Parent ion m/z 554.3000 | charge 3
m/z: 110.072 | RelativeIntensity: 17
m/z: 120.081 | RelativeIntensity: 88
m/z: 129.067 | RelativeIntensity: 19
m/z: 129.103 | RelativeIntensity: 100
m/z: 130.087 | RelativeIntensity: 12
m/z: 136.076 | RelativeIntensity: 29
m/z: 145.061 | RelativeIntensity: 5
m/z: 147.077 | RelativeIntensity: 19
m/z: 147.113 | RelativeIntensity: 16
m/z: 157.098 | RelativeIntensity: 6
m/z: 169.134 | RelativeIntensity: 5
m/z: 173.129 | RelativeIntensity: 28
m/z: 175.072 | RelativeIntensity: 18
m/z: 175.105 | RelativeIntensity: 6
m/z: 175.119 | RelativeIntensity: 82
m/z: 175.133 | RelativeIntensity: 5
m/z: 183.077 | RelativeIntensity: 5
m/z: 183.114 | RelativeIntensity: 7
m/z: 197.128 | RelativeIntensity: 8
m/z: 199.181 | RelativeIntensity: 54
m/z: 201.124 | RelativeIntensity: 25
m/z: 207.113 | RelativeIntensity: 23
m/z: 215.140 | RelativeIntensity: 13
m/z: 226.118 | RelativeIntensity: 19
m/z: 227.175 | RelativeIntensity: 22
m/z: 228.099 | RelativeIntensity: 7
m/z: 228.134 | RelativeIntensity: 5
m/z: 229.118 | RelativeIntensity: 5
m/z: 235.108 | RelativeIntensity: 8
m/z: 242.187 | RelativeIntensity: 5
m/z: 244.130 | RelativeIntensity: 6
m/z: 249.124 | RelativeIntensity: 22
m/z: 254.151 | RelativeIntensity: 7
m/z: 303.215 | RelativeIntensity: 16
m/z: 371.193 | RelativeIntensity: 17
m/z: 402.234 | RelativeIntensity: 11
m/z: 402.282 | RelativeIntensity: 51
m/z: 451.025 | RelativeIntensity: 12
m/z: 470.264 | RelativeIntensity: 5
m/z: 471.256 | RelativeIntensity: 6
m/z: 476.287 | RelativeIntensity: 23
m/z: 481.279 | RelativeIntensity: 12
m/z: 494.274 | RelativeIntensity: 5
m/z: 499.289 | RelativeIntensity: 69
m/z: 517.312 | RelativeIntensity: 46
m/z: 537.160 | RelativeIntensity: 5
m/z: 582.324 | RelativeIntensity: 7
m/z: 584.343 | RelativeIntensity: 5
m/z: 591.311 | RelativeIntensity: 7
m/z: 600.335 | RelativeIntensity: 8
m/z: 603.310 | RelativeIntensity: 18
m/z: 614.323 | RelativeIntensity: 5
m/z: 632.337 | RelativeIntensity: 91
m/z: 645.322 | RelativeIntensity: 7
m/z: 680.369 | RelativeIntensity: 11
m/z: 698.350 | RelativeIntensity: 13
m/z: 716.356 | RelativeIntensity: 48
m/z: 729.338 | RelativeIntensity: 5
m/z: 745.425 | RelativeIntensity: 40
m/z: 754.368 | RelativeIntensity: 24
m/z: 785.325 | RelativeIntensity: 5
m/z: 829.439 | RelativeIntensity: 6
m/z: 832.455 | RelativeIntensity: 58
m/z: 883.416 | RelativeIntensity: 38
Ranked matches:
- SSADKGVALSLDDVKR, probability 0.99
Chemical formula: C69H121N21O26
Monoisotopic mass: 1659.8792 Da
Matched intensity: 50%
Protein's organism: Homo sapiens
Residues the ladder does not order: A3-V7
Peaks accounted for: 175.119 = y1, 303.215 = y2, 402.282 = y3, 517.312 = y4, 632.337 = y5, 745.425 = y6, 832.455 = y7, 175.072 = b2, 645.322 = b7, 716.356 = b8, 829.439 = b9, 614.323 = y5-H2O, 228.099 = b3-H2O, 698.350 = b8-H2O, 147.077 = a2, 129.103 = internal GV-CO, 157.098 = internal GV, 173.129 = internal LS-CO, 183.114 = internal LS-H2O, 201.124 = internal LS, 228.134 = internal GVA, 229.118 = internal LD, 244.130 = internal DK

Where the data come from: The sample derives from Homo sapiens. Peptides were generated by digestion with trypsin. Acquired with HCD fragmentation.